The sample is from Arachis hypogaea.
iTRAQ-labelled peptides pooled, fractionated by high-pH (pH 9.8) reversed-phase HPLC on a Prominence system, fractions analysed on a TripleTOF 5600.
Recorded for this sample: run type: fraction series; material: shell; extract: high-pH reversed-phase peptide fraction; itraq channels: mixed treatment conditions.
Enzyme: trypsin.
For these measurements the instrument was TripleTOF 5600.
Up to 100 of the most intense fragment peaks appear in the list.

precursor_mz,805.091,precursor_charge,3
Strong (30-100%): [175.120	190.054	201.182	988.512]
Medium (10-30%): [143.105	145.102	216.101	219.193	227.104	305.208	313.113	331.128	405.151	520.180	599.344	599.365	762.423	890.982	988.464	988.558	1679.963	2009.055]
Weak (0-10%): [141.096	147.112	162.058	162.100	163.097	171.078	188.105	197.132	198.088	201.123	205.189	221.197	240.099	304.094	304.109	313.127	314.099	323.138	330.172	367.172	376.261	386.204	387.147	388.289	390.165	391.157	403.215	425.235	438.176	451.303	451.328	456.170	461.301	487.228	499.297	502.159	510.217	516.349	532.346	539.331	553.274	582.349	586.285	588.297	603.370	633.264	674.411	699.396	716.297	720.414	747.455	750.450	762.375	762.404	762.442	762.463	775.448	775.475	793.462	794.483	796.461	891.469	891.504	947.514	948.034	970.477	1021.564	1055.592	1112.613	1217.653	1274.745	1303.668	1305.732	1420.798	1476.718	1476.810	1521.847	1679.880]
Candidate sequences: {"[+42.0106]-M[+15.9949]NTDITASTK[+304.2054]PEYPVIDR": "99%"}
Formula: C97[13C]7H169N26[15N]O36S; Share of listed intensity explained: 42%; Bond coverage: 12 of 17; Order taken from the database: T6-S8, P14-D17
Assigned peaks:
* 162.06 = a1
* 175.12 = y1
* 190.05 = b1
* 240.10 = b2-CH4SO
* 304.09 = b2
* 313.11 = NTD-H2O internal
* 331.13 = NTD internal
* 386.20 = y3-NH3
* 390.17 = PEY internal
* 405.15 = b3
* 502.16 = b4-H2O
* 520.18 = b4
* 599.34 = y5
* 633.26 = b5
* 716.30 = b6-H2O
* 762.42 = y6
* 890.98 = y13++
* 891.47 = y7
* 988.51 = y8
* 1112.61 = y17++
* 1420.80 = y9
* 1521.85 = y10
* 2009.06 = y15